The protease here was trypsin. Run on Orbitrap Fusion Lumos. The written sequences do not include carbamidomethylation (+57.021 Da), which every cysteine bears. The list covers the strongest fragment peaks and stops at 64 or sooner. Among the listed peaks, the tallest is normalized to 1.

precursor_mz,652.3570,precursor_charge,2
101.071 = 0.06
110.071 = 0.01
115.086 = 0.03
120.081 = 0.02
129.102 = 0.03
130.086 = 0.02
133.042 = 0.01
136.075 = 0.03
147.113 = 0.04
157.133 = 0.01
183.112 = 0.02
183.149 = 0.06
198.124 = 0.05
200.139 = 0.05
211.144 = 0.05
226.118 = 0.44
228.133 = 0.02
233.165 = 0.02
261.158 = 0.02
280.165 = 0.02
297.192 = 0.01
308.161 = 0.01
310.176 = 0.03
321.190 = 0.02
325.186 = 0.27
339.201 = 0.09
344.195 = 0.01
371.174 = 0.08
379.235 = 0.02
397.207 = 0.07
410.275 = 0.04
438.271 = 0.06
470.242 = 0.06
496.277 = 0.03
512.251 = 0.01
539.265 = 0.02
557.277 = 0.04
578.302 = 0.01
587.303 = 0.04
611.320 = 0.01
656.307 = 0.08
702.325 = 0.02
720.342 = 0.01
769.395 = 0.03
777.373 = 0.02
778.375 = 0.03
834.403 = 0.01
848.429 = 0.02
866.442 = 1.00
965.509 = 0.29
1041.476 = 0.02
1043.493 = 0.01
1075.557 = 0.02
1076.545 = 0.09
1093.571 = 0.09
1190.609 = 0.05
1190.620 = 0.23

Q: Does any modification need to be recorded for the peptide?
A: No modifications to list.

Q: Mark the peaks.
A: y1 +K at 147.113; y2 +Y at 310.176; y3 +S at 397.207; y4 +V at 496.277; y5 +C at 656.307; y6 +L at 769.395; y7 +P at 866.442; y8 +V at 965.509; y9 +Q at 1093.571; y10 +P at 1190.620; b2 +IP at 211.144; b3 +Q at 339.201; b4 +V at 438.271; y1-H2O at 129.102; y1-NH3 at 130.086; y7-H2O at 848.429; y9-H2O at 1075.557; y9-NH3 at 1076.545; y10-NH3²⁺ at 587.303; b3-H2O at 321.190; a2 at 183.149; a4 at 410.275; internal PQ-CO at 198.124; internal QV-CO at 200.139; internal PQ at 226.118; internal QV at 228.133; internal PQV at 325.186; internal PLC at 371.174; internal VPLC at 470.242; internal PLCVS at 557.277; internal PLCVSY at 720.342; imm(Q) at 101.071; imm(C(cam)) at 133.042; imm(Y) at 136.075

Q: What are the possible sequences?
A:
1) IPQVPLCVSYK, probability 99%

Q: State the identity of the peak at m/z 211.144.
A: The ion b2 gives the peak at m/z 211.144; it corresponds to the first 2 residues (IP), charge 1+.

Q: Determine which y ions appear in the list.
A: y1, y2, y3, y4, y5, y6, y7, y8, y9 and y10.

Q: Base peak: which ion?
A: m/z 866.442 = y7; the last 7 residues (PLCVSYK), charge 1+.

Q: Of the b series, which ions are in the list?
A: b2, b3 and b4.